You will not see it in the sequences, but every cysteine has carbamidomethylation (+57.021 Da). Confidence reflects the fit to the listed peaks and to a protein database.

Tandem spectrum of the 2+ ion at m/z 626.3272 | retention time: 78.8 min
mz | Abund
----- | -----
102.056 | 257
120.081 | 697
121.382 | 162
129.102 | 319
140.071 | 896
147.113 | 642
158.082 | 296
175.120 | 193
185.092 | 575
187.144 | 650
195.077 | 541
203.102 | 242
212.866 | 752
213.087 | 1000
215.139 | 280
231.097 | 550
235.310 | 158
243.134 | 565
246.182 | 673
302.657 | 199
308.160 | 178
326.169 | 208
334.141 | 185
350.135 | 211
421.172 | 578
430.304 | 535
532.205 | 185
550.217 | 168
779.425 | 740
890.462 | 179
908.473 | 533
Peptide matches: {"ETIESFDAIVK": 0.99}
Mods: none; Calculated monoisotopic mass: 1250.6394 Da; Share of listed intensity explained: 68%; Protein match: ATP synthase subunit beta (atpD, A0A4Y3QHD2); Residues: 440-450
Identified fragments:
  147.113 y1 +K
  246.182 y2 +V
  430.304 y4 +AI
  779.425 y7 +SFD
  908.473 y8 +E
  231.097 b2 +ET
  129.102 y1-H2O
  890.462 y8-H2O
  213.087 b2-H2O
  326.169 b3-H2O
  102.056 a1
  203.102 a2
  187.144 int(TI-CO)
  215.139 int(TI)
  243.134 int(IE)
  334.141 int(FDA)
  350.135 int(SFD)
  421.172 int(SFDA)
  120.081 Imm-F

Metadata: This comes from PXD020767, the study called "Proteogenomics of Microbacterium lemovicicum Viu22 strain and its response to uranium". Organism of origin: Microbacterium sp. LEw-1055. Digestion: trypsin. Which instrument? Q Exactive HF.